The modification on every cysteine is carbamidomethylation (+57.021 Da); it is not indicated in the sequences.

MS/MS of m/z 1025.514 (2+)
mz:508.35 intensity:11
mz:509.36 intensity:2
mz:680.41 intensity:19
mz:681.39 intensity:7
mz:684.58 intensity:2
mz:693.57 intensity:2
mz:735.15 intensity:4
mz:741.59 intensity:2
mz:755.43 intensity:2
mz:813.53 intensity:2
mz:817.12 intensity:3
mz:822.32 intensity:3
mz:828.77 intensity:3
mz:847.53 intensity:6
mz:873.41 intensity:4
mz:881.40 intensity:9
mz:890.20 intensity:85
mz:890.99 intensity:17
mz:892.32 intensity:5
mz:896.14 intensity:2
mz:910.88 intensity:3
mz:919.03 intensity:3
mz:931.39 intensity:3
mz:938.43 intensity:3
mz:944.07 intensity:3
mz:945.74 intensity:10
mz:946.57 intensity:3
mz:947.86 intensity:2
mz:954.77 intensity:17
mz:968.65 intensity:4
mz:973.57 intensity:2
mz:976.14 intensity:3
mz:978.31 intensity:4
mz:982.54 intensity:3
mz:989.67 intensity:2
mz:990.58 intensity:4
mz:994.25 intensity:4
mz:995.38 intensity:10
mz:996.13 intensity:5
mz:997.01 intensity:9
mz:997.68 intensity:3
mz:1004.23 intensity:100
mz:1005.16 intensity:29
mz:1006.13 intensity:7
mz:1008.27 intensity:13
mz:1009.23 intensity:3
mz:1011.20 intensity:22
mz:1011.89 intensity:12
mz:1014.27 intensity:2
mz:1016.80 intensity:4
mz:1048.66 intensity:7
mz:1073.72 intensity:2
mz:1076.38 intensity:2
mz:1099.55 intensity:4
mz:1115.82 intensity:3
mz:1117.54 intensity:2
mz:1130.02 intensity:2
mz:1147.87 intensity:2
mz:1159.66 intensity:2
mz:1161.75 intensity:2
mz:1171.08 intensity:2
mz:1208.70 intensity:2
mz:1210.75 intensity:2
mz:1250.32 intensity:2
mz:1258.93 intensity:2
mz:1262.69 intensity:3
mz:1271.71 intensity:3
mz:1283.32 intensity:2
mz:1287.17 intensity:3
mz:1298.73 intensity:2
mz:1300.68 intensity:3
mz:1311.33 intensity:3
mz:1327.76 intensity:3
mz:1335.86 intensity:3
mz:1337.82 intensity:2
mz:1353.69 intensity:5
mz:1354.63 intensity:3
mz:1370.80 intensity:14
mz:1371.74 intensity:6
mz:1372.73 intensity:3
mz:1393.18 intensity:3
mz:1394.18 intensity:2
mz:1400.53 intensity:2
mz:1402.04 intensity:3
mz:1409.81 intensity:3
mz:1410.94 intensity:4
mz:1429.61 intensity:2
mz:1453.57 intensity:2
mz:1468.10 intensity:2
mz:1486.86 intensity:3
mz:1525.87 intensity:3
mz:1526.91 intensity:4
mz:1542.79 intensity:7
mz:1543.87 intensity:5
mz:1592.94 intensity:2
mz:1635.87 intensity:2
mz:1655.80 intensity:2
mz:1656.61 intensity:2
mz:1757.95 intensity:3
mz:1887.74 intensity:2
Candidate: (carb)-VEPGSQFTIRPDGDITFK (confidence 85%) or none of these (confidence 15%)
Elemental formula: C91H140N24O30
Bonds covered: 8 of 17
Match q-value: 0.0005
Source protein: Asparagine synthetase [glutamine-hydrolyzing] 1 (asnB, P54420)
Protein positions: 203-220
Observed mass: 2049.013 Da
Stretches of unproven order: P3-F7, R10-D12, G13-D14, T16-K18
Peak assignments: 508.35: y4, 509.36: y4 M+1, 680.41: y6, 681.39: y6 M+1, 890.20: y16 2+, 945.74: y17-H2O 2+, 954.77: y17 2+, 1048.66: y9, 1161.75: y10, 1262.69: y11, 1353.69: b12-NH3, 1354.63: b12-NH3 M+1, 1370.80: b12, 1371.74: b12 M+1, 1542.79: b14, 1543.87: b14 M+1, 1655.80: b15, 1656.61: b15 M+1

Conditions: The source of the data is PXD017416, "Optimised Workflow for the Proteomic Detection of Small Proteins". The sample was prepared from Bacillus subtilis subsp. subtilis str. 168. Conditions of this sample: strain: 168 trp+; material: cells; extract: Lys-C digest; method: LTQ Orbitrap Elite, CID. Fragmentation technique: CID. Fragment tolerance: 0.5 m/z.